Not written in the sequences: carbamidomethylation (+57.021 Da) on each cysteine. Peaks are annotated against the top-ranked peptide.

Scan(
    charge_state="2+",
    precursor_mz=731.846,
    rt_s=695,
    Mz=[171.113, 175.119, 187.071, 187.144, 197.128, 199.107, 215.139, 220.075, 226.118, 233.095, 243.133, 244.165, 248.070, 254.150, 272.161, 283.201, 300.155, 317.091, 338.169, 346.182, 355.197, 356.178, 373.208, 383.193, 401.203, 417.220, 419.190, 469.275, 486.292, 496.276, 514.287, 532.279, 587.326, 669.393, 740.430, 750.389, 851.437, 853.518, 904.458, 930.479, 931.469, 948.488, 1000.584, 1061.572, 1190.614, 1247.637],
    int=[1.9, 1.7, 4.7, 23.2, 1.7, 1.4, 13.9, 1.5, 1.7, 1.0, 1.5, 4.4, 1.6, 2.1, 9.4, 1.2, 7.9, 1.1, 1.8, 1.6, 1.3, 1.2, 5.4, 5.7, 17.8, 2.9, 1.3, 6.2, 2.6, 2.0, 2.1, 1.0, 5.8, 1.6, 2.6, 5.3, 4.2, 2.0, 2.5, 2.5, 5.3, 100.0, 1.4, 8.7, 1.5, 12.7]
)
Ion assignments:
244.165 y2
233.095 a2
346.182 a3
ID: EMLANSWNCLPK (prob. 60%)
Measured neutral mass: 1461.677 Da

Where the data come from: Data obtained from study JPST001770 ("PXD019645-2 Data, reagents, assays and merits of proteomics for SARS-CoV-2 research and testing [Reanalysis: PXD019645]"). Protease for the digest: trypsin. Instrument of acquisition: Orbitrap Fusion Lumos.